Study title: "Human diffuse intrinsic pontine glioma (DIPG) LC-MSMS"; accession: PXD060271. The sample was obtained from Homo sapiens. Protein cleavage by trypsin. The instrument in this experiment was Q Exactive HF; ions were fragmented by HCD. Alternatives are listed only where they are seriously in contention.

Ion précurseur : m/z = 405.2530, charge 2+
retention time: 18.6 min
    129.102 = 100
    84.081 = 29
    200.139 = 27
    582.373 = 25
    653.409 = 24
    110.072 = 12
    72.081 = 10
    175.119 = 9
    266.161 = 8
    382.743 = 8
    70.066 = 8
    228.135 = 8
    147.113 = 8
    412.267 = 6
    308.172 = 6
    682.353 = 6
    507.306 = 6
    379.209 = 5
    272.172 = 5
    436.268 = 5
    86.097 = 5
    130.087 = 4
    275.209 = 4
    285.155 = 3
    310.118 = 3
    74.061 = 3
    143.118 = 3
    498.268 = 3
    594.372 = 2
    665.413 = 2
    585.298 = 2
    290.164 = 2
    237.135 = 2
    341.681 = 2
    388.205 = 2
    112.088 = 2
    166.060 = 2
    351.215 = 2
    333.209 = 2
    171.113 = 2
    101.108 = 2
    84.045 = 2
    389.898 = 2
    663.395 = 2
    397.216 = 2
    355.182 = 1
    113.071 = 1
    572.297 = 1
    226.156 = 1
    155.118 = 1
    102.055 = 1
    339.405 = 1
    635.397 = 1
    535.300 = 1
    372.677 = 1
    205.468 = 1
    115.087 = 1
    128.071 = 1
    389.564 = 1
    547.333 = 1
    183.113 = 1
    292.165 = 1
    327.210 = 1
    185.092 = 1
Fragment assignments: 72.081 (imm(V)), 84.081 (imm(K-NH3)), 86.097 (imm(L/I)), 101.108 (imm(K)), 110.072 (imm(H)), 129.102 (a1), 130.087 (y1-NH3), 143.118 (GI-CO internal), 147.113 (y1), 171.113 (GI internal), 200.139 (a2), 228.135 (b2), 266.161 (HK internal), 275.209 (y2), 285.155 (b3), 308.172 (GIH internal), 327.210 (y6++), 379.209 (AGIH internal), 412.267 (y3), 436.268 (GIHK internal), 507.306 (a5), 535.300 (b5), 582.373 (y5), 635.397 (a6), 653.409 (y6), 663.395 (b6)
Peptide call: (cam)-VAGIHKK, strong, 85% / something unlisted, very weak, 15%
Molecular formula: C36H64N12O9
Calculated monoisotopic mass: 808.4919 Da
From protein: Large ribosomal subunit protein eL13 (RPL13, P26373)
Residues: 83-89
Protein's organism: Homo sapiens